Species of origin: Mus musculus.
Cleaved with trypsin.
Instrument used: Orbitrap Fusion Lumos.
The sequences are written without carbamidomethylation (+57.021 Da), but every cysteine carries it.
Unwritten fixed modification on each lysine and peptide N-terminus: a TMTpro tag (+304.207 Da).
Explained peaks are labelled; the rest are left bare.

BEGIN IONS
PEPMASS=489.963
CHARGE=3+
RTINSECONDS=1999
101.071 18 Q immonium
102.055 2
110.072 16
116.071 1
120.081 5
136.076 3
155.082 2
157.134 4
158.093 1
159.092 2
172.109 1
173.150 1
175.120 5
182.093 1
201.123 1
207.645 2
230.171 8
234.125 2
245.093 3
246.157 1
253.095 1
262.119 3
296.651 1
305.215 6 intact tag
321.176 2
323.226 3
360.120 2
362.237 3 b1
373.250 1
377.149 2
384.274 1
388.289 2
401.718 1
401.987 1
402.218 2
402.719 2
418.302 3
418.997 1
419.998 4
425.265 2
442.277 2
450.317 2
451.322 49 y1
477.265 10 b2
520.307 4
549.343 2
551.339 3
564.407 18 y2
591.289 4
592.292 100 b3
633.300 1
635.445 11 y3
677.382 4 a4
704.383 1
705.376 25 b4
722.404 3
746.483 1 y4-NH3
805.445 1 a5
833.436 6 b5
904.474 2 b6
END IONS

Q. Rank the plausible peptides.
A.
#1 GDDLQAIK (confidence 0.99)

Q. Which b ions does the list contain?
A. b1, b2, b3, b4, b5 and b6.

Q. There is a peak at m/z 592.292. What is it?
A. Identity of m/z 592.292: b3 - the first 3 residues (GDD), charge 1+.